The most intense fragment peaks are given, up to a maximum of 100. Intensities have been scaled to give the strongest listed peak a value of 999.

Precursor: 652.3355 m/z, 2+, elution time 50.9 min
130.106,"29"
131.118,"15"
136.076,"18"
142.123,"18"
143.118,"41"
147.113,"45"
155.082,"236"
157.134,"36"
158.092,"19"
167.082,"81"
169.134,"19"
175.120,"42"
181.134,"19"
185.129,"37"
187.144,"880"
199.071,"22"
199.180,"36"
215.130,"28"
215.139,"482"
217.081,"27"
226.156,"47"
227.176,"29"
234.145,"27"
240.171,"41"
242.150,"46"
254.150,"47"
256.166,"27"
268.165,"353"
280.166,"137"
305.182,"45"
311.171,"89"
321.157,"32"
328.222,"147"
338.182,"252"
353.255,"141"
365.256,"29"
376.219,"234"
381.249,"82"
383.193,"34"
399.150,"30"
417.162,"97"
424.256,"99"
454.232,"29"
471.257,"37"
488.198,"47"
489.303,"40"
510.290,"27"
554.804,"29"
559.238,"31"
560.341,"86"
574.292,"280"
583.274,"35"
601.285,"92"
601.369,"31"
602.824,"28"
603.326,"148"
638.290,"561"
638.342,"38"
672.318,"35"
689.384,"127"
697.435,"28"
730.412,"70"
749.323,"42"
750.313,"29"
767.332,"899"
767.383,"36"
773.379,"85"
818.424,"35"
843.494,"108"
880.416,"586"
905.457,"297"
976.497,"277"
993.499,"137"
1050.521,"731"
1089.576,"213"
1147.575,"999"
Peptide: [+57.0215]-VPGLIEGNEYR
ID confidence: fairly confident, 85%
Precursor mass error: -0.3 ppm | Share of listed intensity explained: 54% | Precursor neutral mass: 1302.656 Da
Annotation: Y immonium 136.076, internal PG 155.082, y1-NH3 158.092, y1 175.120, internal LI-CO 199.180, a2 226.156, internal LI 227.176, b2 254.150, internal PGL 268.165, b3 311.171, y2-NH3 321.157, y2 338.182, internal PGLI 381.249, b4 424.256, internal PGLIE 510.290, y10^2 574.292, y5 638.290, y6-H2O 749.323, y6-NH3 750.313, y6 767.332, y7 880.416, y8 993.499, y9 1050.521, y10 1147.575

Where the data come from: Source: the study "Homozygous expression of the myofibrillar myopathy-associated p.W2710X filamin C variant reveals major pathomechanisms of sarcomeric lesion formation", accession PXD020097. Sample species: Mus musculus. Conditions of this sample: material: soleus muscle fiber sarcoplasm, laser-microdissected; extract: tryptic digest. Proteolytic enzyme: trypsin. The peptides were measured on Q Exactive.